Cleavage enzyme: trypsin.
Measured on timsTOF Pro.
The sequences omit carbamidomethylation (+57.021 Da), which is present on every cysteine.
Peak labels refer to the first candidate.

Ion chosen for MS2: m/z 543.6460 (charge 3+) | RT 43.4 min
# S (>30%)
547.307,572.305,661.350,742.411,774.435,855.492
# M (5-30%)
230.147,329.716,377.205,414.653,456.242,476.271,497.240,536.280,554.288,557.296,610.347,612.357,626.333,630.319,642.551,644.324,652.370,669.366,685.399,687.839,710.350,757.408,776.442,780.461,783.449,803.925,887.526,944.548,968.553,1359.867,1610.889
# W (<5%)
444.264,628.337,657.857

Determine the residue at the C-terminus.
K, that is, lysine.

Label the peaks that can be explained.
774.435 (y7) | 742.411 (b8) | 661.350 (y6) | 855.492 (b9) | 572.305 (b6) | 547.307 (y5) | 944.548 (y9) | 476.271 (y4) | 644.324 (y6-NH3) | 377.205 (y3) | 887.526 (y8) | 685.399 (b7) | 554.288 (b6-H2O) | 757.408 (y7-NH3) | 230.147 (b2) | 444.264 (y8++)

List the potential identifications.
TKN[+0.9840]GLGIGILNAVTEK - strong

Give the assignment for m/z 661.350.
What appears at m/z 661.350 is y6, namely the last 6 residues (NAVTEK), charge 1+.

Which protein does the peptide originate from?
Uncharacterized protein (Fjoh_1765, A5FJ27), residues 355 to 370.

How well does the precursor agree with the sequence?
The calculated value is m/z 543.6454, and the resulting error is +1.0 ppm.

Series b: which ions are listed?
b2, b6, b7, b8 and b9.